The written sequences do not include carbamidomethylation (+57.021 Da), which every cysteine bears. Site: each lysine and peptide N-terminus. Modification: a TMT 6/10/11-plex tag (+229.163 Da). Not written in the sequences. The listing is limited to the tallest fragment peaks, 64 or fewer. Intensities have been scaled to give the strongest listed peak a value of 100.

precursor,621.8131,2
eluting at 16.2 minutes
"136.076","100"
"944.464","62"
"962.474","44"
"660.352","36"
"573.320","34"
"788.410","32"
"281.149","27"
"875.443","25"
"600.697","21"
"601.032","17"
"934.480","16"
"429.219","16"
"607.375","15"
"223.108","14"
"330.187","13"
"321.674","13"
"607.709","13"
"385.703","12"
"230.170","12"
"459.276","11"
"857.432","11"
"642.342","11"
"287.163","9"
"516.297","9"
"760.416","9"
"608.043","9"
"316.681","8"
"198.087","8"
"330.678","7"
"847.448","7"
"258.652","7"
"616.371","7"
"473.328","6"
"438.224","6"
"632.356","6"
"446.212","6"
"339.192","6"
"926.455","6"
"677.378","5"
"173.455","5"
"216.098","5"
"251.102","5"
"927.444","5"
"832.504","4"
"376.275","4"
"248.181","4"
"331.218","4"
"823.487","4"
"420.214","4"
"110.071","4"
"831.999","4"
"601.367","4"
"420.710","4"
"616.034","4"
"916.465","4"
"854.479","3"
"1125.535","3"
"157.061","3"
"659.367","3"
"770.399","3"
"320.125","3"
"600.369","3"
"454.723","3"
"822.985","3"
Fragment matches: imm Y (136.076), internal SQ-H2O (198.087), internal SQ (216.098), internal SY-CO (223.108), tag ion (230.170), internal SY (251.102), y2 (281.149), b1 (331.218), b2 (459.276), b3 (516.297), b4 (573.320), a5 (632.356), b5-H2O (642.342), b5 (660.352), a6 (760.416), b6-H2O (770.399), b6 (788.410), a7 (847.448), b7-H2O (857.432), b7 (875.443), a8 (934.480), b8-H2O (944.464), b8 (962.474), b9 (1125.535)
Candidate peptides:
#1 TQGGSQSSYV (99%)
Mods: only the fixed ones
Formula: C49[13C]4H84N13[15N]O20
Monoisotopic mass: 1241.6091 Da
Precursor mass error: +2.1 ppm
Bonds covered: 9 of 9
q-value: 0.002
Taxon: Homo sapiens
Measured neutral mass: 1241.612 Da
Specificity: one end was not made by the enzyme

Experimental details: The sample was obtained from Homo sapiens. Conditions of this sample: material: sperm from semen; clinical group: normal. Proteins were digested with trypsin. MS instrument: Orbitrap Fusion | fragmentation: HCD.